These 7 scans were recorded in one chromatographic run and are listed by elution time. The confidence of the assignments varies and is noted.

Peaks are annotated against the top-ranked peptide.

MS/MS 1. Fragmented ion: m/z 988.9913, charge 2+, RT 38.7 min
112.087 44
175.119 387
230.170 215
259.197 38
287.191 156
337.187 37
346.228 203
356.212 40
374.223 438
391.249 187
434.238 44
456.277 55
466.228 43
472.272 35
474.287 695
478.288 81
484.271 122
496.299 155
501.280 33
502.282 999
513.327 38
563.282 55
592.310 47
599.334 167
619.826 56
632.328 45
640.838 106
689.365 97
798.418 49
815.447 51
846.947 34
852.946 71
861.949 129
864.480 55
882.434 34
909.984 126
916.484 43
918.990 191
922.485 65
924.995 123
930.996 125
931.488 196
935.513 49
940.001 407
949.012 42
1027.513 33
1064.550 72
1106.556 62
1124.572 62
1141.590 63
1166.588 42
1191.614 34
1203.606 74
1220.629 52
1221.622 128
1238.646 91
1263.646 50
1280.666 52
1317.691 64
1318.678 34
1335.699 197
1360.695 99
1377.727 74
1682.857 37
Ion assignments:
  112.087 immonium R-NH3
  175.119 y1
  230.170 tag ion
  259.197 a1
  287.191 b1
  337.187 int PPAA
  346.228 a2
  356.212 b2-H2O
  374.223 b2
  434.238 int PPPAA
  466.228 int PPAAE
  474.287 a3
  484.271 b3-H2O
  502.282 b3
  513.327 y4-H3PO4
  563.282 int PPPAAE
  592.310 y11-H3PO4++
  599.334 b4
  640.838 y12-H3PO4++
  689.365 y13-H3PO4++
  815.447 y7-H3PO4
  852.946 b15-H3PO4++
  864.480 b7
  935.513 b8
  940.001 prec-H3PO4++
  1064.550 b9
  1280.666 y12-H3PO4
  1377.727 y13-H3PO4
Proposed peptide: (tmt)-GSQPPPAAESQSS(ph)LRR (medium); else (tmt)-GSQPPPAAESQS(ph)SLRR (very low); else (tmt)-GSQPPPAAES(ph)QSSLRR (very low)

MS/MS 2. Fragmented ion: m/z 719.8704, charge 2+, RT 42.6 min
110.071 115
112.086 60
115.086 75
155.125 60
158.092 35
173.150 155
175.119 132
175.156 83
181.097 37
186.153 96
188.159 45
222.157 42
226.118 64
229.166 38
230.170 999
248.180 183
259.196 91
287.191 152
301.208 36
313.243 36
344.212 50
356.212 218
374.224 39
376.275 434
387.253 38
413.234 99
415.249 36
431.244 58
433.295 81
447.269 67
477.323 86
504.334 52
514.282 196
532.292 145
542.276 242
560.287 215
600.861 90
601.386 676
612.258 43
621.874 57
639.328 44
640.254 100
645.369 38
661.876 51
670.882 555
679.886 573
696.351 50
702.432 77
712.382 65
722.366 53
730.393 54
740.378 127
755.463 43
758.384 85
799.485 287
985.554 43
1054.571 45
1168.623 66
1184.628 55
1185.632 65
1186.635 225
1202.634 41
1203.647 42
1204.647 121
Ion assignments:
  230.170 tag ion
  259.196 a1
  287.191 b1
  356.212 b2-H3PO4
  376.275 y1
  413.234 b3-H3PO4
  504.334 y2
  542.276 b4-H3PO4
  601.386 y3
  612.258 a4
  639.328 b5-H3PO4
  640.254 b4
  670.882 prec-H3PO4++
  702.432 y4
  740.378 b6-H3PO4
  799.485 y5
  985.554 y7
  1054.571 y8-H3PO4
Proposed peptide: (tmt)-GS(ph)GEPTPQK(tmt) (high)

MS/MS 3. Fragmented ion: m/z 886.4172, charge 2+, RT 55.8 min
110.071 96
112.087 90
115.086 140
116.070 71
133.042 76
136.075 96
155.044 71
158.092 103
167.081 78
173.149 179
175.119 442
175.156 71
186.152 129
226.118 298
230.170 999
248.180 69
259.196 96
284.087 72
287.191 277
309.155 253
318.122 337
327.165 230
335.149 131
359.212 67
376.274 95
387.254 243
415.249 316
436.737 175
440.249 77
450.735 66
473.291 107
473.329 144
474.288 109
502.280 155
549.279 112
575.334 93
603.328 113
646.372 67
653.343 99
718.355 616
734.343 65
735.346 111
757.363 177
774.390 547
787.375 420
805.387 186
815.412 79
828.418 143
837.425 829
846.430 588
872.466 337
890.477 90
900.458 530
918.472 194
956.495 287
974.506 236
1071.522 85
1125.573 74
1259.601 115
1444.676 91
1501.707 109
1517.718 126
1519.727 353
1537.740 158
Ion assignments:
  112.087 immonium R-NH3
  133.042 immonium C(cam)
  158.092 y1-NH3
  175.119 y1
  226.118 int PQ
  230.170 tag ion
  259.196 a1
  287.191 b1
  309.155 int PQT-H2O
  318.122 y2-NH3
  327.165 int PQT
  335.149 y2
  387.254 a2
  415.249 b2
  440.249 int LPQT
  474.288 a3
  502.280 b3
  549.279 y4
  575.334 a4
  603.328 b4
  718.355 b5
  757.363 y6-NH3
  774.390 y6
  787.375 b6-H3PO4
  837.425 prec-H3PO4++
  900.458 b7-H3PO4
  956.495 y8-H3PO4
  1071.522 y9-H3PO4
  1125.573 b9-H3PO4
  1259.601 y11-H3PO4
Proposed peptide: (tmt)-GQSTDS(ph)LPQTIC(cam)R (high)

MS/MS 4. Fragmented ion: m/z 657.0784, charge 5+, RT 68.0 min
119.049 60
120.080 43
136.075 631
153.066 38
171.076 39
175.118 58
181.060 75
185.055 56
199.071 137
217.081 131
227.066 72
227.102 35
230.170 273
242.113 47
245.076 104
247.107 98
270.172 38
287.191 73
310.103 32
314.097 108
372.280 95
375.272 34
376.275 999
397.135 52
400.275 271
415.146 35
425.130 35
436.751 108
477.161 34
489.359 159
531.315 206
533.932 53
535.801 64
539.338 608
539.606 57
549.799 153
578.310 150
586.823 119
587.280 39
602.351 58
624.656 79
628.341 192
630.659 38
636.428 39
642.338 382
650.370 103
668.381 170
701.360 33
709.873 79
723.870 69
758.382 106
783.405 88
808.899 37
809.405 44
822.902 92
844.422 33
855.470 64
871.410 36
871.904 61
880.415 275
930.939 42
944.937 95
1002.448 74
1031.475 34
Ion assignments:
  136.075 immonium Y
  199.071 int DT-H2O
  217.081 int DT
  227.066 int ED-H2O
  227.102 int PE
  230.170 tag ion
  245.076 int ED
  270.172 y2++
  287.191 b1
  372.280 a2
  376.275 y1
  400.275 b2
  436.751 b7++
  531.315 b3
  539.338 y2
  549.799 b9++
  578.310 b10++
  602.351 b4
  642.338 b11++
  650.370 y3-H2O
  668.381 y3
  723.870 b12++
  758.382 b13-H3PO4++
  783.405 y4
  822.902 b14-H3PO4++
  855.470 b7-NH3
  880.415 b15-H3PO4++
  944.937 b16-H3PO4++
  1002.448 b17-H3PO4++
Proposed peptide: (tmt)-GLMAGGRPEGQYS(ph)EDEDTDT(ph)DEYK(tmt) (low); else (tmt)-GLMAGGRPEGQYS(ph)EDEDT(ph)DTDEYK(tmt) (low)

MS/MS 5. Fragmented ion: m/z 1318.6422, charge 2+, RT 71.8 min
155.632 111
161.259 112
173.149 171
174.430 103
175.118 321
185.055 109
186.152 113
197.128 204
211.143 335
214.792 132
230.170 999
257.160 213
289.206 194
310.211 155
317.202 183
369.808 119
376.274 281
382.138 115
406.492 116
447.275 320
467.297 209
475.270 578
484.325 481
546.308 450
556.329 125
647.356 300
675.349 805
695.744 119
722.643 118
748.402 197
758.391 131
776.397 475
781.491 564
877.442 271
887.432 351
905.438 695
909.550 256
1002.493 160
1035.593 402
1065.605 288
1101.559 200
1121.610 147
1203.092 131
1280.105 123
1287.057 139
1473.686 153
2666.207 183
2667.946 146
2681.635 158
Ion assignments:
  175.118 y1
  197.128 int PV
  211.143 int LP
  230.170 tag ion
  257.160 y2-NH3
  289.206 a1
  310.211 int PLV
  317.202 b1
  447.275 a3
  467.297 y4-NH3
  475.270 b3
  484.325 y4
  546.308 b4
  647.356 a5
  675.349 b5
  748.402 a6
  758.391 b6-H2O
  776.397 b6
  781.491 y7
  877.442 a7
  887.432 b7-H2O
  905.438 b7
  909.550 y8
  1002.493 b8
  1065.605 y10-H3PO4
  1101.559 b9
  1473.686 b12
Proposed peptide: (tmt)-SGTAETEPVEQDSS(ph)QPSLPLVR (medium); else (tmt)-SGTAETEPVEQDS(ph)SQPSLPLVR (very low)

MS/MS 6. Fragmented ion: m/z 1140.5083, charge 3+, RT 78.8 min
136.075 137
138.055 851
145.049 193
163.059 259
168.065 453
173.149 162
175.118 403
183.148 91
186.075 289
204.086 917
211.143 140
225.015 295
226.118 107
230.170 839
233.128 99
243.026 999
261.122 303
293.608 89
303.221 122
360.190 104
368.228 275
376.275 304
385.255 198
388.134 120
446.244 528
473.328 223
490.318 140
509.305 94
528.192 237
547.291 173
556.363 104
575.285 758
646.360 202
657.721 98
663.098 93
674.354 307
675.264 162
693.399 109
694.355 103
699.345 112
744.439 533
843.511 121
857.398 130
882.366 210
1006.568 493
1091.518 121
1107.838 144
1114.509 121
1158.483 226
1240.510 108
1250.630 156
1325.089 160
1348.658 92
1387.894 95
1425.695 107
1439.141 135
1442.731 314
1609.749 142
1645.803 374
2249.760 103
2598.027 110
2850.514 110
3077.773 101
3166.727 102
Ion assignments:
  136.075 immonium Y
  175.118 y1
  226.118 int PAG
  230.170 tag ion
  303.221 a1
  360.190 int YVP
  368.228 y3-NH3
  385.255 y3
  446.244 b2
  547.291 a3
  575.285 b3
  646.360 a4
  674.354 b4
  699.345 b12-H3PO4++
  744.439 y6
  843.511 y7
  1006.568 y8
  1107.838 prec-H3PO4+++
  1158.483 b20-H3PO4++
  1250.630 y10
Proposed peptide: (tmt)-TDEVPAGGS(ph)RSEAEDEDDEDYVPYVPLR (low); else (tmt)-TDEVPAGGSRS(ph)EAEDEDDEDYVPYVPLR (very low)

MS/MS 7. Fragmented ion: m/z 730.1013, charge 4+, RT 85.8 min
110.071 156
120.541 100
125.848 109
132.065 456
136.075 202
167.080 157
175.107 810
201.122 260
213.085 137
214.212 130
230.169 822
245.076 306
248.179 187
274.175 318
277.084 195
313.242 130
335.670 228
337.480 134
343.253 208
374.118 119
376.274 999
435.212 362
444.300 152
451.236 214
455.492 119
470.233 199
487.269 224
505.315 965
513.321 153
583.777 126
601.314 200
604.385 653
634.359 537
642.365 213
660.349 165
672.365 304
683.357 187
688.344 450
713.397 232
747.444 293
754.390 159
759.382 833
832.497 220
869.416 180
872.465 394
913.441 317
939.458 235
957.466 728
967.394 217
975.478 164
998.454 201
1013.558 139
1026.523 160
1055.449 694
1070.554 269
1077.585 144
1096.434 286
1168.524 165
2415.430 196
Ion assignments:
  230.169 tag ion
  374.118 int DEE
  376.274 y1
  487.269 b2
  505.315 y2
  601.314 b3
  604.385 y3
  660.349 a4
  688.344 b4
  759.382 b5
  832.497 y5
  872.465 b6
  1070.554 b8
Proposed peptide: (tmt)-EQNSALPTSS(ph)QDEELM(ox)EVVEK(tmt) (low); else (tmt)-EQNSALPTS(ph)SQDEELM(ox)EVVEK(tmt) (low); else (tmt)-EQNSALPT(ph)SSQDEELM(ox)EVVEK(tmt) (very low)

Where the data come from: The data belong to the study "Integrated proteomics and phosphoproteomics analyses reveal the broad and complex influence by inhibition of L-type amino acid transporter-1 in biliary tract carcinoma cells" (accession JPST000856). The sample was prepared from Homo sapiens. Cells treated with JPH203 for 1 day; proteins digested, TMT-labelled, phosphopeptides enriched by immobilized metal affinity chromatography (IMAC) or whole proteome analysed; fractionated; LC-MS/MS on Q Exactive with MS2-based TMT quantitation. Experimental condition: strain: HuCCT1; material: biliary tract cancer cells; extract: IMAC phosphopeptide enrichment. The digest was prepared with trypsin. Instrument for these spectra: Q Exactive.